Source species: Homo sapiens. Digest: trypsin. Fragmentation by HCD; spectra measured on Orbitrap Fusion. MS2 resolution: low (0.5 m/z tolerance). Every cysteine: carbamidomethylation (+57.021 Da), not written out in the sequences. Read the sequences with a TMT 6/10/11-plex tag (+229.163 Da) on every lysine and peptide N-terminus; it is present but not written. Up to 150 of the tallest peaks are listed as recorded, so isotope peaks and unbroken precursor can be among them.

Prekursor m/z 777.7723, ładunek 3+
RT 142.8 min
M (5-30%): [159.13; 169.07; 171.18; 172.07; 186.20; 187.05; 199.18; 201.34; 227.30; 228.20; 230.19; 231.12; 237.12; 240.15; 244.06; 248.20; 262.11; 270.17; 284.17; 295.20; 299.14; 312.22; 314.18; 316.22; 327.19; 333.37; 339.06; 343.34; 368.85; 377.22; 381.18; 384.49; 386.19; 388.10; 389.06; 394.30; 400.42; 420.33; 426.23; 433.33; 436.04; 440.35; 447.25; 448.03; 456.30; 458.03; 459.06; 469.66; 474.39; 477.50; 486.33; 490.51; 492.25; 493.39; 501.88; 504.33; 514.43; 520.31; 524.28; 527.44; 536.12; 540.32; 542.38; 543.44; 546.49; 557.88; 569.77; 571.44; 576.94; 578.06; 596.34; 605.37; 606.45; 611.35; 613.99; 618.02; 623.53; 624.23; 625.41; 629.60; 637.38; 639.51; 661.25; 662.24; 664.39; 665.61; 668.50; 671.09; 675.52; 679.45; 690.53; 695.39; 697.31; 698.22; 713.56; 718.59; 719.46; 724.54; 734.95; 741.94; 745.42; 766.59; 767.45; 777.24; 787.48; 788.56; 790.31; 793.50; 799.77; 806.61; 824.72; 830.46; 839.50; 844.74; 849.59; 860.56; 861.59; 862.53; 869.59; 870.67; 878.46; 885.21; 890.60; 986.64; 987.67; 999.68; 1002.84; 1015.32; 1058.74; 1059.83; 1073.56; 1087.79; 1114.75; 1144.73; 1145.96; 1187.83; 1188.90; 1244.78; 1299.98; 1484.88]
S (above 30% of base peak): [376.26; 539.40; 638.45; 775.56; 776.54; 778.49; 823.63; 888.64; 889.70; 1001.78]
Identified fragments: y2 539.40 | b6 888.64 | b5 775.56 | y1 376.26 | b7 1001.78 | b5 isotope 776.54 | y5 823.63 | y3 638.45 | b6 isotope 889.70 | y6 986.64 | y5 isotope 824.72 | b4 718.59 | b7 isotope 1002.84 | b3 605.37 | y2 isotope 540.32 | y1 isotope 377.22 | b9 1187.83 | y4 766.59 | y9++ 637.38 | b2 492.25 | y7 1087.79 | b9 isotope 1188.90 | y5-NH3 806.61 | y6 isotope 987.67 | y3 isotope 639.51 | y11-H2O++ 713.56 | b10 1244.78 | b8 1058.74 | b6-H2O 870.67 | b3 isotope 606.45 | y8 1144.73 | b2-H2O 474.39
Top candidate: FDIIGIIGEGTYGQVYK 0.99
Modifications: only the fixed ones
Theoretical neutral mass: 2330.2928 Da
Mass error: +1.0 ppm
Explained intensity: 46%
Bond coverage: 15 of 16
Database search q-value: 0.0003
Residues whose order the peaks leave open: F1-D2